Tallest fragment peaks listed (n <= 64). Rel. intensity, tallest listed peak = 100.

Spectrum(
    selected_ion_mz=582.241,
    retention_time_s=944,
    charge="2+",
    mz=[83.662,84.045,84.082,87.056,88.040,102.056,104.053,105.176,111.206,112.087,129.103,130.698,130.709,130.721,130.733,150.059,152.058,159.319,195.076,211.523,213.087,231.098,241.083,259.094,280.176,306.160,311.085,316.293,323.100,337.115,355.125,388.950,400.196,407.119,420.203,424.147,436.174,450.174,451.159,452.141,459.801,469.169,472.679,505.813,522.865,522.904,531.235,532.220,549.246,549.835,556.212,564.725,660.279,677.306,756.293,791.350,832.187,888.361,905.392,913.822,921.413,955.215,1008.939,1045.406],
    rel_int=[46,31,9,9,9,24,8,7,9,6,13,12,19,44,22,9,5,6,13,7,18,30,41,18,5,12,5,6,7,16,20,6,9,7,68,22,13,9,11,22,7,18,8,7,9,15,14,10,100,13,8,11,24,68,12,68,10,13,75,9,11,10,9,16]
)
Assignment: EENNQENRM
Estimated probability: 99%
Other candidates: none
Mods: none
Theoretical neutral mass: 1162.4673 Da
Matched intensity: 56%
Bond coverage: 7 of 8
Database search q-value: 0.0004
Measured neutral mass: 1162.467 Da
Annotated peaks:
549.246  y(4)
905.392  y(7)
677.306  y(5)
791.350  y(6)
420.203  y(3)
241.083  b(2)-H2O
84.045  immonium E-H2O
231.098  a(2)
102.056  a(1)
660.279  y(5)-NH3
355.125  b(3)-H2O
469.169  b(4)-H2O
259.094  b(2)
531.235  y(4)-H2O
888.361  y(7)-NH3
306.160  y(2)
532.220  y(4)-NH3
150.059  y(1)
87.056  immonium N
400.196  internal ENR
104.053  immonium M
112.087  immonium R-NH3

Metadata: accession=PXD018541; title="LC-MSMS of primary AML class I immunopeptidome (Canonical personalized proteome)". The sample was sourced from Homo sapiens. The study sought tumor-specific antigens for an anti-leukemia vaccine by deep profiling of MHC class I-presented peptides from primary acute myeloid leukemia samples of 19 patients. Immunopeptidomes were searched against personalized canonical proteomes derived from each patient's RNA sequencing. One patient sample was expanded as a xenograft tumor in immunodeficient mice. Undigested sample; no protease applied. Instrument | Q Exactive HF.